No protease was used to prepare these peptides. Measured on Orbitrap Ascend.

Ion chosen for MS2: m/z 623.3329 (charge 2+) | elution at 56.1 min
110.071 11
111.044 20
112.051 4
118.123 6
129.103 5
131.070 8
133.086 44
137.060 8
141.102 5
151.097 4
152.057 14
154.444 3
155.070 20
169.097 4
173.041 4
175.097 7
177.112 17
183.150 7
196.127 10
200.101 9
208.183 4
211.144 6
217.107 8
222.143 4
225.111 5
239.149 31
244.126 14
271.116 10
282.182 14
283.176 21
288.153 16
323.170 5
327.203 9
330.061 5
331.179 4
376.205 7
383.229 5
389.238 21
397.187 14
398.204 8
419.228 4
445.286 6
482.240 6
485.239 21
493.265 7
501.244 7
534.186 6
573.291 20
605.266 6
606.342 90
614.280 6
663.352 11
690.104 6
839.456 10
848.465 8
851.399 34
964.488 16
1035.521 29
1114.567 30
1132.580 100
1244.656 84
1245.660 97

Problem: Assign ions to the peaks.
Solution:
398.204 y3 +HEL
851.399 y7
964.488 y8 +L
1035.521 y9 +A
1132.580 y10 +P
211.144 b2 +LP
282.182 b3 +A
848.465 b8
493.265 b9^2 +H
1114.567 b10 +E
183.150 a2
1245.660 precursor
383.229 int. PALT
110.071 immonium H

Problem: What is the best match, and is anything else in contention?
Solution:
* LPALTNTHHEL: 99%

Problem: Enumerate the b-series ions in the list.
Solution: b2, b3, b8, b9 and b10.

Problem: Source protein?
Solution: Basement membrane-specific heparan sulfate proteoglycan core protein (HSPG2, P98160), residues 3941 to 3951.

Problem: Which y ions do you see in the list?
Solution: y3, y7, y8, y9 and y10.

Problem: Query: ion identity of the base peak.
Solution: m/z 1132.580 represents y10, namely the last 10 residues (PALTNTHHEL), charge 1+.